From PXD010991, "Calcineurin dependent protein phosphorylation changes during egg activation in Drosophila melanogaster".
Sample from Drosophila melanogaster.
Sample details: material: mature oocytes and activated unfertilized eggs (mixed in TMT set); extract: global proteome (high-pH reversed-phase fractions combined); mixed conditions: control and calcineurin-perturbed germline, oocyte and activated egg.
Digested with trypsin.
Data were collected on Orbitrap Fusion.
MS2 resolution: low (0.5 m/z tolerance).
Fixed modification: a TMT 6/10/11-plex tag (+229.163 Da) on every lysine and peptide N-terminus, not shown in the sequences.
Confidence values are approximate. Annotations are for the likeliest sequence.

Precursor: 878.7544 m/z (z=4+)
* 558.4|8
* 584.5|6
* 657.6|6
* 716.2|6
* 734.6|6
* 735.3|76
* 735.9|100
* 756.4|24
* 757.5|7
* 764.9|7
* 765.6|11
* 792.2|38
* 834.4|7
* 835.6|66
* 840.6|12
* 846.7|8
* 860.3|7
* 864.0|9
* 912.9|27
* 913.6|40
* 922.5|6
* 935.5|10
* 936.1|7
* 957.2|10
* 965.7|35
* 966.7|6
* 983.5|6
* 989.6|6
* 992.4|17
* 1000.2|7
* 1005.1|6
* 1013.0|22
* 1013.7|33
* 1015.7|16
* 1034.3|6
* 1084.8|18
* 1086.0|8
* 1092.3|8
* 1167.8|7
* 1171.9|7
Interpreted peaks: b3 at 558.4, b4 at 657.6, y9++ at 735.9, b5 or b13-H2O++ at 756.4, b13++ at 765.6, y10++ at 792.2, y11++ at 835.6, y13++ at 935.5, b17++ at 965.7, y14++ at 992.4, y7 at 1015.7, b8 at 1084.8, b8 13C at 1086.0
Rank 1: AEQVVSQLSSDGVLTVSIPKPQAVEDK 0.90
Mods: only the fixed ones; Chemical formula: C146[13C]12H266N35[15N]3O50; Precursor error: +3.7 ppm; Explained intensity: 50%; Bond coverage: 9 of 26; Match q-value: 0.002; From protein: Heat shock protein 26 (Hsp26, P02517); Organism: Drosophila melanogaster; Precursor neutral mass: 3510.988 Da; Order taken from the database: A1-Q3, V5-L8, S9-V13, T15-V16, P19-K20, P21-K27